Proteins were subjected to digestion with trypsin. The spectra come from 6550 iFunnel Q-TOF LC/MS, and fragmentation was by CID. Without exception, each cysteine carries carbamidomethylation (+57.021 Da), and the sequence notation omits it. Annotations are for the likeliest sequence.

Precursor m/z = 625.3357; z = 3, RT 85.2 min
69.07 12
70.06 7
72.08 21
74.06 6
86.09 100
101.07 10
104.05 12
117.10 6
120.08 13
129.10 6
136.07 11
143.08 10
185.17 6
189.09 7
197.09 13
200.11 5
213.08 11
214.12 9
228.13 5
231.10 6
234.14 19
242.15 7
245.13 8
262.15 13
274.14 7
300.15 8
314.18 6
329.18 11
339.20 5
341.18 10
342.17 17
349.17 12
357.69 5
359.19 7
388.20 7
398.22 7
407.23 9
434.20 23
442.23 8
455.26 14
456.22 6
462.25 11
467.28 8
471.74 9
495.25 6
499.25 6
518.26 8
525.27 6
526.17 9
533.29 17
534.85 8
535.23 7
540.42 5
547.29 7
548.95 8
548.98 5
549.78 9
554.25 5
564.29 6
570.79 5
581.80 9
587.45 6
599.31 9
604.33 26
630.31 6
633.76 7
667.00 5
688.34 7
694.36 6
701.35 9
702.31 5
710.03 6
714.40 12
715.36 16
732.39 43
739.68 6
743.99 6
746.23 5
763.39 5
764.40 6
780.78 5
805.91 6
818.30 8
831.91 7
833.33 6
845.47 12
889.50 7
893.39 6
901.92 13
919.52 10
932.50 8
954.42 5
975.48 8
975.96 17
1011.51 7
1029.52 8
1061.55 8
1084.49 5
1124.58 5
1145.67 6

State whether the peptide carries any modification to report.
The answer is no.

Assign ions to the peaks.
234.14 -> y2 +SK, 349.17 -> y3 +D, 462.25 -> y4 +L, 533.29 -> y5 +A, 604.33 -> y6 +A, 732.39 -> y7 +Q, 845.47 -> y8 +I, 932.50 -> y9 +S, 1061.55 -> y10 +E, 581.80 -> y11++ +T, 214.12 -> b2 +VN, 342.17 -> b3 +Q, 455.26 -> b4 +I, 599.31 -> b6 +GS, 1029.52 -> b10, 129.10 -> y1-H2O, 715.36 -> y7-NH3, 357.69 -> y7-H2O++, 197.09 -> b2-NH3, 495.25 -> b5-NH3, 1011.51 -> b10-H2O, 1124.58 -> b11-H2O, 314.18 -> a3, 143.08 -> internal AA, 213.08 -> internal TE-H2O, 231.10 -> internal TE, 242.15 -> internal QI, 300.15 -> internal ALD, 329.18 -> internal SIQ, 72.08 -> imm V, 86.09 -> imm L/I

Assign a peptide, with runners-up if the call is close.
VNQIGSITESIQAALDSK
Conf.: 0.99
Close rivals: none close